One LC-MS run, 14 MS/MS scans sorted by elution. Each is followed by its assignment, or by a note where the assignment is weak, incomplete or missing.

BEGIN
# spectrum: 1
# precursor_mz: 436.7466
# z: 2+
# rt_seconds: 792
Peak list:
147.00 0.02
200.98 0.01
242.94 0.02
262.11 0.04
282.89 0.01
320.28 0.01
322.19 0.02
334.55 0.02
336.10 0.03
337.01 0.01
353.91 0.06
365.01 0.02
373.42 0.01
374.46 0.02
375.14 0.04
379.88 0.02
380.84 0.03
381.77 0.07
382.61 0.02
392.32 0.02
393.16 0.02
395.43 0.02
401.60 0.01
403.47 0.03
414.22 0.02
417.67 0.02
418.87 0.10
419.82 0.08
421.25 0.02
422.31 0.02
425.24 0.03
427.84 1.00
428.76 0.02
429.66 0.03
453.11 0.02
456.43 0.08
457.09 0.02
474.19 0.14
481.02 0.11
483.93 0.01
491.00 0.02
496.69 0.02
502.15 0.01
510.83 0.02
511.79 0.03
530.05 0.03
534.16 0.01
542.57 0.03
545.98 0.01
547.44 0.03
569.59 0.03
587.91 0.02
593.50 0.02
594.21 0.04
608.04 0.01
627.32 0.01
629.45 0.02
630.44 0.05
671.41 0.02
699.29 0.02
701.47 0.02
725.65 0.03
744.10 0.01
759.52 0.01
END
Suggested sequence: QNGVVIDK [highly likely, 85%]
Calculated monoisotopic mass: 871.4763 Da
Intensity explained: 51%
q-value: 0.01
Protein: Oligopeptide transport system permease protein (C8U37_10836, A0A2T5IKX8)
Residues: 108-115
Order not shown by the fragments: Q1-N2, G3-V4
Peak assignments: 147.00 [y1]; 262.11 [y2]; 375.14 [y3]; 427.84 [prec-H2O++]; 474.19 [y4]; 481.02 [b5-NH3]; 594.21 [b6-NH3]; 630.44 [y6]

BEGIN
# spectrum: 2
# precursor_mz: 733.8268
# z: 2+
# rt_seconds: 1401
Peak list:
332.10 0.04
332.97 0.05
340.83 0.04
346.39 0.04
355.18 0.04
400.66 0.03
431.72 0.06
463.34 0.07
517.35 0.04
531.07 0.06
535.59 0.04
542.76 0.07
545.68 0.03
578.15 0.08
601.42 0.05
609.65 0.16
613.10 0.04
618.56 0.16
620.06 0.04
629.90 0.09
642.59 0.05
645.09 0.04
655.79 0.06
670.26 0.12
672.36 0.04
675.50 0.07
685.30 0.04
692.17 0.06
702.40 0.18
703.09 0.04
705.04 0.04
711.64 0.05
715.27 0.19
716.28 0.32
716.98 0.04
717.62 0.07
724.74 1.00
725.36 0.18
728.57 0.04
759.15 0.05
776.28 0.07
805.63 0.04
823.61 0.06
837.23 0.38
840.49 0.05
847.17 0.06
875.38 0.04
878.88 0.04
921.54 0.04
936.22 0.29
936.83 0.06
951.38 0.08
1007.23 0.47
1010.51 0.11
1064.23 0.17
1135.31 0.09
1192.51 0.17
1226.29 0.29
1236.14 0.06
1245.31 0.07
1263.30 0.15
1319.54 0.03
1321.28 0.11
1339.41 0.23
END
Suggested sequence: none found

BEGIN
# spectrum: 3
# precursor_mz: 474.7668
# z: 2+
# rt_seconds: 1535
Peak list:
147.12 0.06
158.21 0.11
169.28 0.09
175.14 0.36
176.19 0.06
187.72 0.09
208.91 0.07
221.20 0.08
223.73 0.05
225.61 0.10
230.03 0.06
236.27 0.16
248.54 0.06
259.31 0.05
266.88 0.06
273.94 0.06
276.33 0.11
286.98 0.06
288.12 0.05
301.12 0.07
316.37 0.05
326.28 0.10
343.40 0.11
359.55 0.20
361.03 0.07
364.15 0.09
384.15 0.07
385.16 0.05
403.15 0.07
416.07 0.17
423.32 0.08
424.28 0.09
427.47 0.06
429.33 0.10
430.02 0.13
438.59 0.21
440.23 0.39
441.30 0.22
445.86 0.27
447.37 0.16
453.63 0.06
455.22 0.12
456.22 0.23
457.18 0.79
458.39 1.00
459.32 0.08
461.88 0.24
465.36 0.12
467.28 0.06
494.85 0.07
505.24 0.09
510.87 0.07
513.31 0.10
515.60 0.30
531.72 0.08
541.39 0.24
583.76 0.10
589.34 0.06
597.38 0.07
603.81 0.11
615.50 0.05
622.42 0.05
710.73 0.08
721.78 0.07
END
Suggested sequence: none found

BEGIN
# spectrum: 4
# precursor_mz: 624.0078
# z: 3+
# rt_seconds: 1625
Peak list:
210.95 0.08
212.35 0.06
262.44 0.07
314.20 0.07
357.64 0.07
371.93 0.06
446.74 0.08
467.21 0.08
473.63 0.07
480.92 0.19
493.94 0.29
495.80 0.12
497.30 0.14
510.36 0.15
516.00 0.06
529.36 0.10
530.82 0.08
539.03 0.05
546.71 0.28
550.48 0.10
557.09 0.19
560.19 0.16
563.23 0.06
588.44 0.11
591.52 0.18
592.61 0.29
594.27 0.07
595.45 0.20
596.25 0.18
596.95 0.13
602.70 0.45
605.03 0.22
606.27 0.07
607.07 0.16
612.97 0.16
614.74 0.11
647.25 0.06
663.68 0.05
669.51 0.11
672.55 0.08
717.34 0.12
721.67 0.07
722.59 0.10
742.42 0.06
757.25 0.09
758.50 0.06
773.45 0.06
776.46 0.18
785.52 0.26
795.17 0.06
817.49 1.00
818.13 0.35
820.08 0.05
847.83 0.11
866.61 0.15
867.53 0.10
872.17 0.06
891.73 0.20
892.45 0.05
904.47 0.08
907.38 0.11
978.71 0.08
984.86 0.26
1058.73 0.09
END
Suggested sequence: HVTVILDEAAAQM[Oxidation]LSKK [about even, 50%]
Peak assignments: 446.74 [y8++]; 480.92 [b9-H2O++]; 546.71 [y10++]; 550.48 [b5]; 595.45 [y11-H2O++]; 717.34 [y13++]; 817.49 [y15++]; 892.45 [y8]; 907.38 [b8]; 978.71 [b9]

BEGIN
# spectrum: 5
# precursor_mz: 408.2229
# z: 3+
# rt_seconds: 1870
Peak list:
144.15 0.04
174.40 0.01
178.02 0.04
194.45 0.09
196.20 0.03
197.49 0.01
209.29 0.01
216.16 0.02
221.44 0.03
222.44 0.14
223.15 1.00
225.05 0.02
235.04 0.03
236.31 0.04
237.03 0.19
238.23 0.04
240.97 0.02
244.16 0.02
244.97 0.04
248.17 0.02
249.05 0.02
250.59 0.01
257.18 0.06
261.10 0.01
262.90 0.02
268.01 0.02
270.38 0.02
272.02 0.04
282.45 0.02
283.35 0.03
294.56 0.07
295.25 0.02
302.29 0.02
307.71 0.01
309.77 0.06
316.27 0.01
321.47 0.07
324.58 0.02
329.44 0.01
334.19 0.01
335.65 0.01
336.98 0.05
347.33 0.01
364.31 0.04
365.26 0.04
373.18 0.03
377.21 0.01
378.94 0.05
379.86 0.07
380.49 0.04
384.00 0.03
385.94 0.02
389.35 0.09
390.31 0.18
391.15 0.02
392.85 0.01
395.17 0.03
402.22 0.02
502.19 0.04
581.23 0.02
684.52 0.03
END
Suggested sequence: unidentified

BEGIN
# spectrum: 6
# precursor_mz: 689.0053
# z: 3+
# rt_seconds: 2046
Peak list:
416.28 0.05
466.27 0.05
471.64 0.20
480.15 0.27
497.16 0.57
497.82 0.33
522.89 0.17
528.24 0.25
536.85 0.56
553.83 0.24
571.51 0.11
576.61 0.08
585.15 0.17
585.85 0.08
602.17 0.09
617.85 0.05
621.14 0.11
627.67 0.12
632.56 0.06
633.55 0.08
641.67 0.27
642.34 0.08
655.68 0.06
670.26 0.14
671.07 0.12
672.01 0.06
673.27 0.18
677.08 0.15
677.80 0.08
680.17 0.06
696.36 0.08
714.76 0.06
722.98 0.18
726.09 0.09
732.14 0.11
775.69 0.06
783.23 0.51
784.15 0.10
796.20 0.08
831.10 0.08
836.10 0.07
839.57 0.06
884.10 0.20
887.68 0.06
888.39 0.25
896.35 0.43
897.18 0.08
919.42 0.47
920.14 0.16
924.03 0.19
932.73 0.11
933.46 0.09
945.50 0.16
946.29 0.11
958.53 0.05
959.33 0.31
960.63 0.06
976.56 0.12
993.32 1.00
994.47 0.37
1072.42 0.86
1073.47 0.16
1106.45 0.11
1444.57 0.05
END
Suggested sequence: no peptide assigned

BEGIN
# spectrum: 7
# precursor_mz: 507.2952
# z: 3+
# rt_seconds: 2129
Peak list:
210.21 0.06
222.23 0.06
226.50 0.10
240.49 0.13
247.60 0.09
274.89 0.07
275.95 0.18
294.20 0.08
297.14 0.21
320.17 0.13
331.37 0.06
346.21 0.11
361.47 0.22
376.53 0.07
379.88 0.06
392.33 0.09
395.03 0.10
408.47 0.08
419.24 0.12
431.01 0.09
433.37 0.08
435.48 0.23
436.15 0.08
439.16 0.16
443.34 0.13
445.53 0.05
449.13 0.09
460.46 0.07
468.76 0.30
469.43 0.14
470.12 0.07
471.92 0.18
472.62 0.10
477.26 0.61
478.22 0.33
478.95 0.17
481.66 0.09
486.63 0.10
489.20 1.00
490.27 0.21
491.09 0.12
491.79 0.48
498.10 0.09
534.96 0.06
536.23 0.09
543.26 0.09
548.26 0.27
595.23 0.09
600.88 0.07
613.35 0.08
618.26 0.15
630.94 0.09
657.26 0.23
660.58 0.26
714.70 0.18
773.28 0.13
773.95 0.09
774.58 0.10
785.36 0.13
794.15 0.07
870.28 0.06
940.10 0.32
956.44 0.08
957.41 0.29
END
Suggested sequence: LQPLQADNPVIRR [about even, 40%]
Peak assignments: 331.37 [y2]; 435.48 [y7++]; 489.20 [b9++]; 534.96 [y9++]; 543.26 [y4]

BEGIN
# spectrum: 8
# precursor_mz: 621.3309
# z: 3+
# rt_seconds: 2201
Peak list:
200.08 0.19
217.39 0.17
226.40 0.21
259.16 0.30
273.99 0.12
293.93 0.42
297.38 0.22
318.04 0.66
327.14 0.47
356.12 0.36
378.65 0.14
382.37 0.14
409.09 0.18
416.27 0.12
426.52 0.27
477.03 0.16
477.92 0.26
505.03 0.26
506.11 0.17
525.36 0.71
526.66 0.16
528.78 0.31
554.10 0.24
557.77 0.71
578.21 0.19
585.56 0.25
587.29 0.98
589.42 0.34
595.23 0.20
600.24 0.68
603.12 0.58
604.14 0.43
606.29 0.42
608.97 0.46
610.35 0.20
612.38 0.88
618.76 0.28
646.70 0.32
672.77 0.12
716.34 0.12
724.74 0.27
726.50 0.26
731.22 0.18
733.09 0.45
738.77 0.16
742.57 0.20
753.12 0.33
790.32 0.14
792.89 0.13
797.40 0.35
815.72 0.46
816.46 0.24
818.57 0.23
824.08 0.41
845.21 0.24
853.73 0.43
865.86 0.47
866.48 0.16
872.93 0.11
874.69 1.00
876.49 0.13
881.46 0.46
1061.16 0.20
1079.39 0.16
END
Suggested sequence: no peptide assigned

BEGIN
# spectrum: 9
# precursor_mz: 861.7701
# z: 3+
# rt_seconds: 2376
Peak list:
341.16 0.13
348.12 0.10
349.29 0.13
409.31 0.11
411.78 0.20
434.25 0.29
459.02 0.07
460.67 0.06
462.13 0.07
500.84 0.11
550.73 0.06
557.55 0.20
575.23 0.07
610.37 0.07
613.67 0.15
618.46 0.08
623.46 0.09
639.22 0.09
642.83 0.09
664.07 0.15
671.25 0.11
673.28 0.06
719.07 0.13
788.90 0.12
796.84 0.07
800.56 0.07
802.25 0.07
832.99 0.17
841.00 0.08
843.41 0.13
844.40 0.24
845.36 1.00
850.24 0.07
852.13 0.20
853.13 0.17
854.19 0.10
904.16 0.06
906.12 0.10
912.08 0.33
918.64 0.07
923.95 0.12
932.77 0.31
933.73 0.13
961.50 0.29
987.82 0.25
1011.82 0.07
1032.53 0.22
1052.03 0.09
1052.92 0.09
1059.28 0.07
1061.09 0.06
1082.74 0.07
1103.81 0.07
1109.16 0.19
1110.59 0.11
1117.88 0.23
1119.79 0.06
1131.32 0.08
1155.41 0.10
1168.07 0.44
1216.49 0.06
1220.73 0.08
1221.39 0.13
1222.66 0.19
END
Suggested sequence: IEGHPDNVTPAITGDFTVGTVLDSK [more likely than not, 70%]
Peak assignments: 349.29 [y3]; 462.13 [y4]; 673.28 [b13++]; 800.56 [y8-H2O]; 832.99 [b16++]; 844.40 [b8-H2O]; 845.36 [b8-NH3]; 923.95 [b18-H2O++]; 932.77 [b18++]; 961.50 [b19++]; 1032.53 [a10]; 1109.16 [b22-H2O++]

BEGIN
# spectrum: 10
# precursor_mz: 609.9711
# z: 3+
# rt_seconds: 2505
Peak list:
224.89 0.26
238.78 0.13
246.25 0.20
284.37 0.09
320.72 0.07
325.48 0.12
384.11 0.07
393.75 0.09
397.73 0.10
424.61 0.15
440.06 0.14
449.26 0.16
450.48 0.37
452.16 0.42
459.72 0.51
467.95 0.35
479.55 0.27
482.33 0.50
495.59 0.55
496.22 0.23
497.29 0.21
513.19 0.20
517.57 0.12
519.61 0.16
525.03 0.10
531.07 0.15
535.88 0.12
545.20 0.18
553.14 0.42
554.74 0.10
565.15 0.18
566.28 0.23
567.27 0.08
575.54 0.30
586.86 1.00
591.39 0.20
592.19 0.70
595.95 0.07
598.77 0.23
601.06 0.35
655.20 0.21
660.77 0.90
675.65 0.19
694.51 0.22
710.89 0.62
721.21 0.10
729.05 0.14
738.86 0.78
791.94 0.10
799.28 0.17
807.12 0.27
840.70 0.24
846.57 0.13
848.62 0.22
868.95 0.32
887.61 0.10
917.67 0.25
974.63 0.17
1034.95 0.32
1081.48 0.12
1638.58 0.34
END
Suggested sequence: MNYVFISPHFPSNFK [highly likely, 95%]
Calculated monoisotopic mass: 1826.8814 Da
Intensity explained: 22%
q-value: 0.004
Protein: ATP-grasp domain-containing protein (C8U37_10443, A0A2T5INJ6)
Residues: 1-15
Order not shown by the fragments: M1-N2, Y3-V4, P8-H9, S12-K15
Peak assignments: 246.25 [b2]; 325.48 [y8+++]; 467.95 [b8-H2O++]; 495.59 [y4]; 531.07 [y9++]; 545.20 [b9++]; 592.19 [y5]; 655.20 [b5]; 660.77 [y11++]; 791.94 [y13++]

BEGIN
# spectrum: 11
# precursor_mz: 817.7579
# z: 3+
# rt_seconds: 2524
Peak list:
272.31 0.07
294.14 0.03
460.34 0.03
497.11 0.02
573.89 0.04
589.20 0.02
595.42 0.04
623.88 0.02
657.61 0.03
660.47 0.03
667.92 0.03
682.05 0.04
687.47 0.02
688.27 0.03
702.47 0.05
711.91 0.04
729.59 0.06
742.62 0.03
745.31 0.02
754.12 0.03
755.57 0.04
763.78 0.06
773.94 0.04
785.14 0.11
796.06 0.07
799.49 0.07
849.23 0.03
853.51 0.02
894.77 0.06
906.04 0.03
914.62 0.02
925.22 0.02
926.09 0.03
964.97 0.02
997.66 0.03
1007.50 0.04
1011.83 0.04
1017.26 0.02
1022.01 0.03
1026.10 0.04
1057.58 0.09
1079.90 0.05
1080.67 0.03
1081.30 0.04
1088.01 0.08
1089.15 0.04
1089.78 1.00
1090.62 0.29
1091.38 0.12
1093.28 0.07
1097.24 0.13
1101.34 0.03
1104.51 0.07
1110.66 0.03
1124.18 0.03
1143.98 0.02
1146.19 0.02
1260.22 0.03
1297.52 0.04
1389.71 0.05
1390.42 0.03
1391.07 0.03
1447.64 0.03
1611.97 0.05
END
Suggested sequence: no reliable match

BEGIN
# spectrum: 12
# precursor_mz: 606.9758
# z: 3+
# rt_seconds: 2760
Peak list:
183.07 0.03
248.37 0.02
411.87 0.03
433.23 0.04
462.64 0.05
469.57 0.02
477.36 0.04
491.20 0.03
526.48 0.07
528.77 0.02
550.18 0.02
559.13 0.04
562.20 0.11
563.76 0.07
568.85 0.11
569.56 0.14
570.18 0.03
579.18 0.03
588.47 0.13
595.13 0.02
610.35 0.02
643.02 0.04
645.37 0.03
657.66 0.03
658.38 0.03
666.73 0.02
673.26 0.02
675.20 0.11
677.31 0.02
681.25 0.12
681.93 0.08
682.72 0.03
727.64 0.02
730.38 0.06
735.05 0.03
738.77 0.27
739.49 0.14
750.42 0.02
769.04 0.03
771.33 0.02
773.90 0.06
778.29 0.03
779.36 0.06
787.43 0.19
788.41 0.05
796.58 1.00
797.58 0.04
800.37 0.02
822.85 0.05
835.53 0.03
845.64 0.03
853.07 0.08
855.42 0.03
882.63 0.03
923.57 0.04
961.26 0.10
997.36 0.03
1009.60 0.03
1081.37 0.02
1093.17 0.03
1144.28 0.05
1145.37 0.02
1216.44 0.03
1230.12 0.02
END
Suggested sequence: GGIDDFYKTFLEASKK [highly likely, 90%]
Calculated monoisotopic mass: 1817.9200 Da
Intensity explained: 49%
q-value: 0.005
Protein: phosphomevalonate kinase (C8U37_10525, A0A2T5IMT7)
Residues: 241-256
Order not shown by the fragments: F6-K8, A13-K16
Peak assignments: 433.23 [y4]; 562.20 [y5]; 568.85 [y14+++]; 675.20 [y6]; 681.25 [y11++]; 738.77 [y12++]; 787.43 [y13-H2O++]; 796.58 [y13++]; 853.07 [y14++]; 923.57 [y8]; 997.36 [b9]

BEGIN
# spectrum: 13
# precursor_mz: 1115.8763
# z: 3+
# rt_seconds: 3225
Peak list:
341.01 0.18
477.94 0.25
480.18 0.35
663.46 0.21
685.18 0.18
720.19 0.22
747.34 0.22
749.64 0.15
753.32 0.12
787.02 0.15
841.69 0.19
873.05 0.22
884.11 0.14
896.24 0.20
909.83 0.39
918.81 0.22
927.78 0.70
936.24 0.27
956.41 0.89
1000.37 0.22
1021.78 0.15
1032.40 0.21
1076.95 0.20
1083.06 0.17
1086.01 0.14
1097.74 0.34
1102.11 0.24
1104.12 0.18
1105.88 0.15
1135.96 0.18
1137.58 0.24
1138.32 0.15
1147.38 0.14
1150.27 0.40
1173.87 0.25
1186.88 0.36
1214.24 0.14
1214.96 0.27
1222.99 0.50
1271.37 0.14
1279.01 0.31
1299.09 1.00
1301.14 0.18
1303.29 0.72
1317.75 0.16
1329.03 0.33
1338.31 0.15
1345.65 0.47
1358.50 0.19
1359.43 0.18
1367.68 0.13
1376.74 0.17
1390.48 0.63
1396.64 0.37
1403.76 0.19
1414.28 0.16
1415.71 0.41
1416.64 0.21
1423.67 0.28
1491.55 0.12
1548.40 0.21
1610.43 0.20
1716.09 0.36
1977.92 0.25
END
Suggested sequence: TLMGDGVATAVSAFIGGPANTTYGENTGVIGM[Oxidation]TR [highly likely, 90%]
Calculated monoisotopic mass: 3344.6017 Da
Intensity explained: 24%
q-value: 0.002
Protein: Uracil permease (C8U37_103146, A0A2T5IPP9)
Residues: 279-312
Order not shown by the fragments: T1-A8, T9-A10, V11-I15, G17-Y23, G24-T27, G28-I30, G31-R34
Peak assignments: 480.18 [y4]; 927.78 [y18++]; 956.41 [y19++]; 1150.27 [y11]; 1214.96 [y24++]; 1299.09 [b27++]; 1301.14 [y26++]; 1396.64 [y13-H2O]

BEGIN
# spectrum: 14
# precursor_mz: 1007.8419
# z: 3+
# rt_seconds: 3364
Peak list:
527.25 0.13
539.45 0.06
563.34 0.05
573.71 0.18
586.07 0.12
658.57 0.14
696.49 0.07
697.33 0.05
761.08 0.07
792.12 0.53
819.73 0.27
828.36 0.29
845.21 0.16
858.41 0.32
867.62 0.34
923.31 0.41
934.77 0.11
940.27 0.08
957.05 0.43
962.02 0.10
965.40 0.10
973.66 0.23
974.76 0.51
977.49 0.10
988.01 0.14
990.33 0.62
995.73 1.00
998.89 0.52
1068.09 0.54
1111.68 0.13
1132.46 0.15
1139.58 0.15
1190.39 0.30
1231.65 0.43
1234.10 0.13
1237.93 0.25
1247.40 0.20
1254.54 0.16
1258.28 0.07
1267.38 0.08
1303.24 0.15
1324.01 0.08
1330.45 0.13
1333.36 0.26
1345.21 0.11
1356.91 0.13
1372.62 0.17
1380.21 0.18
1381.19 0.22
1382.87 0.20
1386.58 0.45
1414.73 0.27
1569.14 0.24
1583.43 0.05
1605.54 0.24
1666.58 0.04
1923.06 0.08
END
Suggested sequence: not identified

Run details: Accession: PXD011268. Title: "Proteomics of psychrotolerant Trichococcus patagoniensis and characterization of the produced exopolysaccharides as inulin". The sample was taken from Trichococcus patagoniensis. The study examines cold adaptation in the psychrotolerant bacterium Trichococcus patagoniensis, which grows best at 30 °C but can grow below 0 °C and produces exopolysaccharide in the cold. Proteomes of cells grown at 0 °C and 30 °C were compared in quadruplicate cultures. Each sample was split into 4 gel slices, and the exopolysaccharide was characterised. Conditions of this sample: strain: DSM 18806T; material: cells; treatment: growth at 30 °C; extract: French press lysate, in-gel tryptic digest; fraction: gel slice c. Proteins were cut into peptides with trypsin. Peptides were fragmented with CID and the spectra were recorded on LTQ Orbitrap. The fragment scans are low resolution (about ±0.5 m/z).